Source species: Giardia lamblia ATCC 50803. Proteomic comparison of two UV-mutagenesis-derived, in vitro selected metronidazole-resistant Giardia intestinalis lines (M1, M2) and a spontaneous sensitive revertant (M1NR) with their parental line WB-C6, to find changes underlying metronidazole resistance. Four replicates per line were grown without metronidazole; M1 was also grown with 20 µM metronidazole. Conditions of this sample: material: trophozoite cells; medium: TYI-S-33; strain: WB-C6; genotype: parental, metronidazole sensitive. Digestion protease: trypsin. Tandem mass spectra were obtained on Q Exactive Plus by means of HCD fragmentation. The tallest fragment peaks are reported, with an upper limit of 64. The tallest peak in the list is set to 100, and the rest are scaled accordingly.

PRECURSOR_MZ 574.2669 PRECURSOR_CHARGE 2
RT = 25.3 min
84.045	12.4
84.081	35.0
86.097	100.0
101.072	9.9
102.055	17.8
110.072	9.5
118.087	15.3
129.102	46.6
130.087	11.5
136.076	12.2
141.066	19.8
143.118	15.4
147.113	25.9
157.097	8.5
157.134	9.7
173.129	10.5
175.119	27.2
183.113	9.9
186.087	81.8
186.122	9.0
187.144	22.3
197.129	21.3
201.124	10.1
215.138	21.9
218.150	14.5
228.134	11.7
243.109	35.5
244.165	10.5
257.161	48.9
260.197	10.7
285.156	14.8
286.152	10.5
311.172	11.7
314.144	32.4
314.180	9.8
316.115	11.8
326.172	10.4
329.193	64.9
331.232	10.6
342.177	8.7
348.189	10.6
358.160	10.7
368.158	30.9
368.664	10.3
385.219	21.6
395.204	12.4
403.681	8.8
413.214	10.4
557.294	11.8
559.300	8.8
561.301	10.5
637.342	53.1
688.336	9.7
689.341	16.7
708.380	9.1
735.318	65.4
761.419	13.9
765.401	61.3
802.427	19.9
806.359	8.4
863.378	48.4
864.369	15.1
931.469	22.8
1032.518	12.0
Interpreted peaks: 175.12 -> y1 +R, 329.19 -> y3 +PG, 735.32 -> y6 +PQT(+79.97), 806.36 -> y7 +A, 403.68 -> y7++, 863.38 -> y8 +G, 186.09 -> b3 +GGA, 285.16 -> b4 +V, 342.18 -> b5 +G, 413.21 -> b6 +A, 637.34 -> y6-H3PO4, 708.38 -> y7-H3PO4, 765.40 -> y8-H3PO4, 395.20 -> b6-H2O, 257.16 -> a4, 314.18 -> a5, 385.22 -> a6, 228.13 -> int GAV, 84.05 -> imm Q-NH3, 101.07 -> imm Q
Putative peptide: GGAVGAPQT(+79.97)PGR
Conf.: high, 98%
Alternative assignments: nothing close
Calculated mass: 1146.5183 Da
Error: +0.8 ppm
Explained intensity: 43%
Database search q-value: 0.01
Species: Giardia intestinalis
Order taken from the database: G1-A3, P7-T9, P10-G11